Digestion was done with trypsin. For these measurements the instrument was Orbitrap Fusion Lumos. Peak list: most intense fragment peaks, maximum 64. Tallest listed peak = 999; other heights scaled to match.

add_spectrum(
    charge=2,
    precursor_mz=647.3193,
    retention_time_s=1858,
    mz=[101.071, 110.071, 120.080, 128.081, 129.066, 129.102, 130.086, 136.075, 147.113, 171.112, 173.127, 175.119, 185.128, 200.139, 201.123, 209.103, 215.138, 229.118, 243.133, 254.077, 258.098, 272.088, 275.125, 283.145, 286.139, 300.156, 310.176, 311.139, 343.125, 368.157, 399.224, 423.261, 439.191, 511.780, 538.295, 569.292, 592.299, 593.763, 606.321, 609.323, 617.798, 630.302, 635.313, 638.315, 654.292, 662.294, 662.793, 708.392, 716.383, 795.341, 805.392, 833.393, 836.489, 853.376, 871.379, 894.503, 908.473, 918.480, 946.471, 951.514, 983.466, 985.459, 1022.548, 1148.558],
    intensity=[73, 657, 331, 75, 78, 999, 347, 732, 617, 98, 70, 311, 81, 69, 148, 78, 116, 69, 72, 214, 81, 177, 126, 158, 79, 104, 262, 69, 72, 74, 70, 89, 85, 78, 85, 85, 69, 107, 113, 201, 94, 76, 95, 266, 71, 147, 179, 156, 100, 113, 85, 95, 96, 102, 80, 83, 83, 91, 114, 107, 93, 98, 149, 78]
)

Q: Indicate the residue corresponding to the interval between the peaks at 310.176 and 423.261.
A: Observed 113.085, residue mass 113.084, matched to leucine or isoleucine (L/I).

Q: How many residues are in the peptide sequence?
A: 11 amino acid residues.

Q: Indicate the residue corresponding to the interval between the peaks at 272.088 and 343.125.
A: Gap: 71.037 | Match: alanine (A) | Residue mass: 71.037

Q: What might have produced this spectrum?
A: (ac)-NDADKVADIYK (confidence 0.90)

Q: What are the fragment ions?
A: 147.113 -> y1 | 310.176 -> y2 | 423.261 -> y3 | 609.323 -> y5 | 708.392 -> y6 | 836.489 -> y7 | 951.514 -> y8 | 1022.548 -> y9 | 511.780 -> y9++ | 569.292 -> y10++ | 272.088 -> b2 | 343.125 -> b3 | 871.379 -> b8 | 129.102 -> y1-H2O | 130.086 -> y1-NH3 | 592.299 -> y5-NH3 | 254.077 -> b2-H2O | 853.376 -> b8-H2O | 129.066 -> a1 | 638.315 -> precursor-H2O++ | 171.112 -> int. VA | 201.123 -> int. DI-CO | 229.118 -> int. DI | 286.139 -> int. VAD | 300.156 -> int. ADI | 399.224 -> int. VADI | 136.075 -> immonium Y

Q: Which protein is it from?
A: Tetratricopeptide repeat protein (CUC04_04770, A0A2G9IG65), residues 400 to 410 (not unique: other genes encoding it, 8).

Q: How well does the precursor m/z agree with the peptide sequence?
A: The calculated value is m/z 647.3197, and the resulting error is -0.6 ppm.